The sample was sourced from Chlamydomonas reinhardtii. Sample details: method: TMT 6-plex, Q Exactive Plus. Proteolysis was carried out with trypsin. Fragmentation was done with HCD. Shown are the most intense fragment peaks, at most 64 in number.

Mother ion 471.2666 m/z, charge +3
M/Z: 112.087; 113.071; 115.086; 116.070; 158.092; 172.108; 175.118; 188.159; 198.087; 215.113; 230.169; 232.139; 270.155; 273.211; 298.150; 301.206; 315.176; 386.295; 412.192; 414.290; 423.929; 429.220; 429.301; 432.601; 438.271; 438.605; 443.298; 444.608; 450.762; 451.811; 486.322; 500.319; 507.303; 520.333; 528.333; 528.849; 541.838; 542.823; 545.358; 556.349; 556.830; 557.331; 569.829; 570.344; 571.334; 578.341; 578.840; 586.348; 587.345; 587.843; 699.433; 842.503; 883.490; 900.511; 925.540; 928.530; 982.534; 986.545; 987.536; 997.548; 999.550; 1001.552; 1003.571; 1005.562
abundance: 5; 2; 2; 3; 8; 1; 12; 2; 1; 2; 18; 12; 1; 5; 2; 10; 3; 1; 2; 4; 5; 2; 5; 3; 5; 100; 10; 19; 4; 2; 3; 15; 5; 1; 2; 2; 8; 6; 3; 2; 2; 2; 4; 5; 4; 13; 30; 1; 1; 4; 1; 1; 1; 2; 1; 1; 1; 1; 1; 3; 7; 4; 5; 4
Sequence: (tmt)-ALGGK(tmt)NT(ph)GR
Certainty: near certain, 99%
Calculated monoisotopic mass: 1410.7750 Da | Explained intensity: 59% | Cleavages seen: 7 of 8 | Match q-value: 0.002 | From protein: Tektin (CHLREDRAFT_24358, A8J8F6) | Residues: 18-26
Assignments: 112.087 Imm-R-NH3 | 158.092 y1-NH3 | 175.118 y1 | 215.113 y2-NH3 | 230.169 intact tag | 232.139 y2 | 273.211 a1 | 301.206 b1 | 315.176 y3-H3PO4 | 386.295 a2 | 414.290 b2 | 429.220 y4-H3PO4 | 438.605 precursor-H3PO4+++ | 443.298 b5++ | 450.762 y7-H3PO4++ | 500.319 b6++ | 507.303 y8-H3PO4++ | 528.333 b4 | 541.838 b7-H3PO4++ | 570.344 b8-H3PO4++ | 586.348 internal GGK(tmt)N | 900.511 y7-H3PO4